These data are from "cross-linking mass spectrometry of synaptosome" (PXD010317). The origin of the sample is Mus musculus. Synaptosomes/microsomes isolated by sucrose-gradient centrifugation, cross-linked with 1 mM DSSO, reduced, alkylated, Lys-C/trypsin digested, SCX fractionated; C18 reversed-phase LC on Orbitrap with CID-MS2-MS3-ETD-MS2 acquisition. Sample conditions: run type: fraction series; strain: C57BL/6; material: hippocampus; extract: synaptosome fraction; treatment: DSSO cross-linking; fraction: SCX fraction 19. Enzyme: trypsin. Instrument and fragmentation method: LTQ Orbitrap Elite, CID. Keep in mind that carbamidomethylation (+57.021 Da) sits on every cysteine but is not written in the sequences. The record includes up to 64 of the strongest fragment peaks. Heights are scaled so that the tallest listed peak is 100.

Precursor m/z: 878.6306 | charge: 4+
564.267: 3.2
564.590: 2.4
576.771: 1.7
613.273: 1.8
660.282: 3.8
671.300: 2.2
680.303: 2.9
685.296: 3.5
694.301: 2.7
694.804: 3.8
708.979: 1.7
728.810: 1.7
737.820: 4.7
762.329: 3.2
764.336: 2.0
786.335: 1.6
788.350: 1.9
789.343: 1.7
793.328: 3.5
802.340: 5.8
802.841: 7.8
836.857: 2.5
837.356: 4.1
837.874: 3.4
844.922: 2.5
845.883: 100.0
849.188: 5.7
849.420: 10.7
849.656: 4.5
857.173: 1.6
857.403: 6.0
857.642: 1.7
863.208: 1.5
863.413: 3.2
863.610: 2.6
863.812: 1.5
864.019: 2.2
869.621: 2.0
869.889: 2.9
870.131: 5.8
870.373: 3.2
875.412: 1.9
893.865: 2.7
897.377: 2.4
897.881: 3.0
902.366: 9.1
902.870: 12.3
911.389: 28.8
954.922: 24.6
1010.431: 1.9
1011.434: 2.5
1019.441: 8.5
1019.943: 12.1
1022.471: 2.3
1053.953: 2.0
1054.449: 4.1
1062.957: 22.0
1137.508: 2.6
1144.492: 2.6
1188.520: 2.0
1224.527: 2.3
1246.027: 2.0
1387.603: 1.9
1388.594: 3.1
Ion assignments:
* 845.88 = y_14^2
* 911.39 = b_15^2
* 954.92 = y_16^2
* 1062.96 = y_18^2
* 902.87 = b_15-NH3^2
* 1019.94 = y_17^2+i
* 902.37 = b_15-H2O^2
* 1019.44 = y_17^2
* 802.84 = b_13^2+i
* 857.40 = b_7-H2O
* 802.34 = b_13^2
* 737.82 = b_12^2
* 1054.45 = y_18-NH3^2
* 837.36 = b_14-NH3^2
* 694.80 = b_11^2+i
* 685.30 = b_11-H2O^2
* 793.33 = b_13-H2O^2
* 762.33 = b_6
* 564.27 = y_14^3
* 1388.59 = b_11+i
* 694.30 = b_11^2
* 1144.49 = y_19^2
* 1137.51 = b_9
* 836.86 = b_14-H2O^2
* 1224.53 = b_10
* 1022.47 = b_8
* 1053.95 = y_18-H2O^2
* 788.35 = y_13-H2O^2
* 1010.43 = y_17-H2O^2
* 875.41 = b_7
* 1387.60 = b_11
* 708.98 = y_18^3
* 576.77 = y_9^2
* 728.81 = b_12-H2O^2
First choice: SKWECAIFDSYSESMPANQQSCDLNRMEK
Estimated confidence: 90%
Chemical formula: C146H223N41O52S4
Calculated mass: 3510.4949 Da
Error: -0.4 ppm
Share of listed intensity explained: 77%
Bond coverage: 10 of 28
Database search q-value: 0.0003
Measured neutral mass: 3510.493 Da